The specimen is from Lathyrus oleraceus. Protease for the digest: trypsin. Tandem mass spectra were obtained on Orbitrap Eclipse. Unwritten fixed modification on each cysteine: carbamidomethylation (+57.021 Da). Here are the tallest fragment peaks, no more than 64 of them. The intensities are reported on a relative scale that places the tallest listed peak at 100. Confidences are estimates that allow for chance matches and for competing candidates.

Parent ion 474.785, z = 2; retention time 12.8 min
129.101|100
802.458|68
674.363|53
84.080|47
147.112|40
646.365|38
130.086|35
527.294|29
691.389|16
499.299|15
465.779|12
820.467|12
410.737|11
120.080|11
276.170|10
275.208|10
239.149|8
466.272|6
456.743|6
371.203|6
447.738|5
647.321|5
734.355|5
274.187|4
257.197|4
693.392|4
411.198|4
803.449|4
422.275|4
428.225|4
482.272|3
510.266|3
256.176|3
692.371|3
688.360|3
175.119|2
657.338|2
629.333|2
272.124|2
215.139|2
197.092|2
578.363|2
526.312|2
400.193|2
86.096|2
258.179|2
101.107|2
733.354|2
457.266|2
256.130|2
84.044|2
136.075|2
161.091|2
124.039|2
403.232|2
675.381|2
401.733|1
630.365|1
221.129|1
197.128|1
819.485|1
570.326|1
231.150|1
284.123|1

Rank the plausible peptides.
#1 VRDGVFKK (prob. 99%)

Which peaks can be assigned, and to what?
y1-H2O	129.10
b7	802.46
b6	674.36
imm(K-NH3)	84.08
y1	147.11
a6	646.37
y1-NH3	130.09
b5	527.29
a5	499.30
p-H2O^2	465.78
imm(F)	120.08
int. FK	276.17
y2	275.21
b2-NH3	239.15
p-NH3^2	466.27
b3	371.20
y2-H2O	257.20
y6	693.39
b4-NH3	411.20
y3	422.28
b4	428.23
b5-NH3	510.27
b2	256.18
b6-NH3	657.34
int. DGV	272.12
y5	578.36
y2-NH3	258.18
imm(K)	101.11
y6-H2O	675.38
b7^2	401.73

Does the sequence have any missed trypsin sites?
2, C-terminal to R2 and K7.

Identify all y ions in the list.
y1, y2, y3, y5 and y6.